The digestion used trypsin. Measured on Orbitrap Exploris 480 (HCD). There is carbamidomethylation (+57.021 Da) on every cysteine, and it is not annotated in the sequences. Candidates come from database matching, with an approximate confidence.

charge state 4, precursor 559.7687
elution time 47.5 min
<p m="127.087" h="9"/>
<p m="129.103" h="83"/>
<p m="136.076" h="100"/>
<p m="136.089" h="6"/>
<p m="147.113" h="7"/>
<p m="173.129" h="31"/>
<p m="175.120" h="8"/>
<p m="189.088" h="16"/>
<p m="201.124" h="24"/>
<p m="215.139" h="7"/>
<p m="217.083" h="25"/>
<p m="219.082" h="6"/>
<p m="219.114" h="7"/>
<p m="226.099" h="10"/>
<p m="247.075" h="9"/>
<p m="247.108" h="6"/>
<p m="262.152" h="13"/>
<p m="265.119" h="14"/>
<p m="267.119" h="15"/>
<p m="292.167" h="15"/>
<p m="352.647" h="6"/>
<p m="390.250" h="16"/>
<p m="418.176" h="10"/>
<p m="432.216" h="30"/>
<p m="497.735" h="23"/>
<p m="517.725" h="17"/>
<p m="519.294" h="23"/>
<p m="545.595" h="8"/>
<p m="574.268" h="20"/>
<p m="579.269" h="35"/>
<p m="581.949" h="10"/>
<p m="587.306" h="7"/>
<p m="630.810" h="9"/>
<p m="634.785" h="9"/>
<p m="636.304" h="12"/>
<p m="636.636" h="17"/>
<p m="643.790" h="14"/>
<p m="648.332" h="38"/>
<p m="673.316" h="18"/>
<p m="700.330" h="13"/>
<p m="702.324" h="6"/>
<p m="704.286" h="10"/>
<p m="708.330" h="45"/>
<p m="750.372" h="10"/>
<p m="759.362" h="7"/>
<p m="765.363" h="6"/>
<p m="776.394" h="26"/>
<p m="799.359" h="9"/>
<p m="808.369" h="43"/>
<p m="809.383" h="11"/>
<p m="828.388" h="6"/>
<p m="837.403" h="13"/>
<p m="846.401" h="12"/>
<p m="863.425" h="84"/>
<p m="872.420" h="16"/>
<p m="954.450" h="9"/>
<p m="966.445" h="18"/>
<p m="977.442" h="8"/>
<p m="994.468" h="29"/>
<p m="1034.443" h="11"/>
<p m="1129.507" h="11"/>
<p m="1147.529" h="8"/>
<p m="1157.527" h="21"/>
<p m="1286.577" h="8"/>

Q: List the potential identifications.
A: LSEYKSELEYMSQEEKSR
Reliability: 0.99
Alternative assignments: none

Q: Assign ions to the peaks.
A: 136.076 imm. Y, 863.425 y7, 708.330 y17^3+, 808.369 y13^2+, 648.332 y5, 579.269 y9^2+, 173.129 a2, 432.216 y7^2+, 994.468 y8, 776.394 y6, 217.083 internal SE, 201.124 b2, 497.735 y8^2+, 519.294 y4, 1157.527 y9, 636.636 y15^3+ 13C, 189.088 internal SE-CO, 872.420 y14^2+, 390.250 y3, 292.167 internal YK, 643.790 y10^2+, 700.330 y11^2+, 837.403 b7, 262.152 y2, 846.401 y7-NH3, 636.304 y15^3+, 581.949 y14^3+, 634.785 y10-H2O^2+, 799.359 y13-H2O^2+, 175.120 y1, 977.442 y8-NH3, 1286.577 y10, 759.362 y6-NH3, 219.082 internal MS

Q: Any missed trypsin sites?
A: Yes, 2: after K5 and K16.

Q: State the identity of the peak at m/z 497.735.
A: m/z 497.735 corresponds to y8^2+, i.e. the last 8 residues (MSQEEKSR), charge 2+.

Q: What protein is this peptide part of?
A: Titin (TTN, A0ABM5EUM0, Pogona vitticeps), residues 34291 to 34308.